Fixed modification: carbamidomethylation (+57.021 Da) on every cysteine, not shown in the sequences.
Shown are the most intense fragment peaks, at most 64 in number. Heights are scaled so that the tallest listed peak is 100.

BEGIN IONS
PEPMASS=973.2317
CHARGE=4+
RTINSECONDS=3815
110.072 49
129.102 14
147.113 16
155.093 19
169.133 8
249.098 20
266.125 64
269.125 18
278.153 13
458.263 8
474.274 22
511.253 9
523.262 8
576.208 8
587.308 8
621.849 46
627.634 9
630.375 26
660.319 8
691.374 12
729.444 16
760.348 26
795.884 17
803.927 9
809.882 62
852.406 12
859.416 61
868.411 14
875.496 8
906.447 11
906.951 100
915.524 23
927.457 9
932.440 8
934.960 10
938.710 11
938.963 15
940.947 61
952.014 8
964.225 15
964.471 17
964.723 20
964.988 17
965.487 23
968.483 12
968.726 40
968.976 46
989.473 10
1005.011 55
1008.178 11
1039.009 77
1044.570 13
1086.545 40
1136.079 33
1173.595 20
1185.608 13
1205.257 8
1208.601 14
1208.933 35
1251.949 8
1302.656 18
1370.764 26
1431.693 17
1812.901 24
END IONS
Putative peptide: HQGTVTEDKNNASHVVYPVPGNLEEEEWVRPVMK picked at isotope +1
P(correct): 0.90
Modifications: none
Elemental formula: C170H262N48O55S
Calculated monoisotopic mass: 3887.8901 Da
Protein match: SWI/SNF complex subunit SMARCC2 (SMARCC2, Q8TAQ2)
Location: 163-196
Taxon: Homo sapiens
Residues whose order the peaks leave open: G3-V5, T6-H14, P20-L23, P31-V32
Fragment assignments:
- 110.072: imm(H)
- 129.102: y(1)-H2O
- 147.113: y(1)
- 249.098: b(2)-NH3
- 266.125: b(2)
- 269.125: internal PGN
- 278.153: y(2)
- 458.263: y(7)^2
- 474.274: y(4)
- 511.253: internal PGNLE
- 523.262: b(5)
- 587.308: y(9)^2
- 627.634: b(17)^3
- 630.375: y(5)
- 729.444: y(6)
- 760.348: b(14)^2
- 809.882: b(15)^2
- 859.416: b(16)^2
- 906.951: y(15)^2
- 915.524: y(7)
- 932.440: b(17)-NH3^2
- 938.710: y(33)^4
- 938.963: y(33)^4+i
- 940.947: b(17)^2
- 968.483: precursor-H2O^4
- 968.726: precursor-NH3^4
- 968.976: precursor-NH3^4+i
- 989.473: b(18)^2
- 1005.011: y(17)^2
- 1039.009: b(19)^2
- 1044.570: y(8)
- 1086.545: y(18)^2
- 1136.079: y(19)^2
- 1185.608: y(20)^2
- 1208.601: y(32)^3
- 1208.933: y(32)^3+i
- 1302.656: y(10)
- 1431.693: y(11)
- 1812.901: y(15)

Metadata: The sample derives from Homo sapiens. Conditions of this sample: material: kidney tissue; method: LC-MS/MS, Q Exactive HF. Digest: trypsin. The method of fragmentation was HCD.